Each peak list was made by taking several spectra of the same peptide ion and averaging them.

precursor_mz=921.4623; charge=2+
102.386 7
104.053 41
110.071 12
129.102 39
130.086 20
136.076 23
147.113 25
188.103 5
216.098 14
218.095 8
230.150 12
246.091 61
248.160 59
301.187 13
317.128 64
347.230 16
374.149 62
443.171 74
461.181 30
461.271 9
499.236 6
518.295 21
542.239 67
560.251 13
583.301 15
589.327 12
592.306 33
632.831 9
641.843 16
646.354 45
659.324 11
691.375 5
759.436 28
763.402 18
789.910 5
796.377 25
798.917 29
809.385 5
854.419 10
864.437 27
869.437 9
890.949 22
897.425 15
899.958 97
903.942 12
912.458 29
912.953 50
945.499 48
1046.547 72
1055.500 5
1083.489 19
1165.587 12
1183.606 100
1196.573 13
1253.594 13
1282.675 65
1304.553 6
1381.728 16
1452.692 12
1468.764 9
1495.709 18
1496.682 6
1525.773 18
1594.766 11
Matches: {"AM[+43.0058]AGSVVHTGEIGAGNVTK": 0.99}
PTMs: carbamylation on M2
Theoretical neutral mass: 1840.9101 Da
Annotated peaks: y12 = 1183.61; b5-H2O = 443.17; y11 = 1046.55; y13 = 1282.68; b3 = 317.13; b4 = 374.15; b2 = 246.09; y2 = 248.16; precursor-NH3(2+) = 912.95; y10 = 945.50; y7 = 646.35; imm(M) = 104.05; y1-H2O = 129.10; y12(2+) = 592.31; b5 = 461.18; precursor-H2O(2+) = 912.46; y17(2+) = 798.92; y8 = 759.44; b8 = 796.38; y1 = 147.11; y5 = 518.30; y1-NH3 = 130.09; b11 = 1083.49; y16(2+) = 763.40; b16 = 1495.71; y3 = 347.23; y13(2+) = 641.84; y12-H2O(2+) = 583.30; b9 = 897.43; int AGS = 216.10; b6 = 560.25; b13 = 1253.59; b12 = 1196.57; y6 = 589.33; imm(H) = 110.07; y12-H2O = 1165.59; y2-H2O = 230.15; b7 = 659.32; b17 = 1594.77; y13-H2O(2+) = 632.83; y15 = 1468.76; a9 = 869.44; y4 = 461.27; a2 = 218.10; y17-H2O(2+) = 789.91; y14(2+) = 691.38; a11 = 1055.50

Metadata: This one is from Escherichia coli. Fragment ions were generated by HCD.